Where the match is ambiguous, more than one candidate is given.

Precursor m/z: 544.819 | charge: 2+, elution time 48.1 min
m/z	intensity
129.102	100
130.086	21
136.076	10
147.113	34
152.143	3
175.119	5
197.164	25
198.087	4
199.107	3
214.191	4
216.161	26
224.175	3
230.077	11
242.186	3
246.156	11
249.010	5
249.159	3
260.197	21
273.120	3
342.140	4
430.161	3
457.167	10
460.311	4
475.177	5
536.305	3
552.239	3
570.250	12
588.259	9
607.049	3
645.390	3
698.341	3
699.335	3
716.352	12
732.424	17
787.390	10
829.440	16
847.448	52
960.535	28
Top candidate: KIDSANSIIK [99%]
Modifications: none | Chemical formula: C47H85N13O16 | Calculated monoisotopic mass: 1087.6237 Da | Explained intensity: 67% | Bond coverage: 8 of 9 | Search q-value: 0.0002 | Protein: Trigger factor (tig, B9L6X4) | Position in protein: 6-15 | Observed mass: 1087.623 Da | Residues the ladder does not order: A5-N6
Labelled peaks: 129.102 (y1-H2O), 847.448 (y8), 147.113 (y1), 960.535 (y9), 130.086 (y1-NH3), 260.197 (y2), 732.424 (y7), 829.440 (b8), 716.352 (b7), 460.311 (y4), 214.191 (a2), 699.335 (b7-NH3), 536.305 (parent-NH3^2+), 242.186 (b2), 645.390 (y6), 698.341 (b7-H2O), 273.120 (SAN internal), 224.175 (b2-H2O)

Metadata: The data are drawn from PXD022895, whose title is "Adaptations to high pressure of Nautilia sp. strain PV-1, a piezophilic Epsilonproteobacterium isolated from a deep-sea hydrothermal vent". Taxon: Nautilia sp. PV-1. Sample conditions: strain: PV-1; material: cells; genome: NZ_CP026530. The protease used was trypsin. The spectra were recorded on Q Exactive HF.